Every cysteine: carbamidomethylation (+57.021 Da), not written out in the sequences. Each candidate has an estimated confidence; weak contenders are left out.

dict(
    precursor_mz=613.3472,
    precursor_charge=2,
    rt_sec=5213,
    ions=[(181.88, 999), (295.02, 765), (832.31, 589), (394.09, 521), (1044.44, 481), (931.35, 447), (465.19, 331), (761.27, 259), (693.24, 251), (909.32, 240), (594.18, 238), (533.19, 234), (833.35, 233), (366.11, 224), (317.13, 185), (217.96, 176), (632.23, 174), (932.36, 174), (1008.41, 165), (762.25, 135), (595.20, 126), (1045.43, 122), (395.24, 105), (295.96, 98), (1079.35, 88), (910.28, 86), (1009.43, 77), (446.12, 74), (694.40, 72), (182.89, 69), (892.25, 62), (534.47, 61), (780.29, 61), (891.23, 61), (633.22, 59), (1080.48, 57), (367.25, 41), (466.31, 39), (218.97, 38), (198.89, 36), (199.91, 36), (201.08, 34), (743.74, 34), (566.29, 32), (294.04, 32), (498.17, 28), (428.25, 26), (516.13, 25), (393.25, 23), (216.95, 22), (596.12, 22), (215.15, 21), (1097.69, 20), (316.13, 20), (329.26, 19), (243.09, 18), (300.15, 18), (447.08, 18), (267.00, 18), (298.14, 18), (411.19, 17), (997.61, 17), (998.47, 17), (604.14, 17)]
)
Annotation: no assignments
Top candidate: no reliable match
Neutral mass: 1224.680 Da

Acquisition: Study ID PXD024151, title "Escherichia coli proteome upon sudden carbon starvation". This sample is of Escherichia coli origin. Conditions of this sample: material: cells. The digest was prepared with trypsin. Setup: LTQ Orbitrap Elite, CID. Fragments were measured at unit resolution, so match them within 0.5 m/z.